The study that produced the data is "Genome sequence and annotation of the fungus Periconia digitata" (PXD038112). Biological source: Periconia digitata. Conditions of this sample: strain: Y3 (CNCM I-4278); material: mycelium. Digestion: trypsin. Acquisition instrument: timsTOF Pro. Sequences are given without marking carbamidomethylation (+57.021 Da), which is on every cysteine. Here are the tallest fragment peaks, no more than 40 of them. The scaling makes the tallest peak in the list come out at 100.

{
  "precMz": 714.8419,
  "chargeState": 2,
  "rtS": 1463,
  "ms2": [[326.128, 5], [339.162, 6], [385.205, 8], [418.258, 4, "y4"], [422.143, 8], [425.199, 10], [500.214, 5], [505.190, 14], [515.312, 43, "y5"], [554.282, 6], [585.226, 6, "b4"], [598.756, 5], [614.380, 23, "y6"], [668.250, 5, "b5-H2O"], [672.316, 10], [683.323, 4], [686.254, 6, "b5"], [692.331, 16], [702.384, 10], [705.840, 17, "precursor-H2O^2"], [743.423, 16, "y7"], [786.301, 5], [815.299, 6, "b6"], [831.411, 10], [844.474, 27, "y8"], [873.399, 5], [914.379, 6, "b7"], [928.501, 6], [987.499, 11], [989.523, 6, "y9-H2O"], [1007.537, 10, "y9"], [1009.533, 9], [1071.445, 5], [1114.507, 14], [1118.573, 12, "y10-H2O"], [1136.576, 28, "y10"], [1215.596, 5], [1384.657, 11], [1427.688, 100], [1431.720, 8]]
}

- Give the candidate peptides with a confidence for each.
  YEEYTEVPLGTK
Confidence: very high, 99%

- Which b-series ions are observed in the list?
  b4, b5, b6 and b7.

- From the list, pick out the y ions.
  y4, y5, y6, y7, y8, y9 and y10.

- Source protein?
  Nuclear protein localization protein 4 (PDIGIT_LOCUS2168, A0A9W4U399), residues 283 to 294.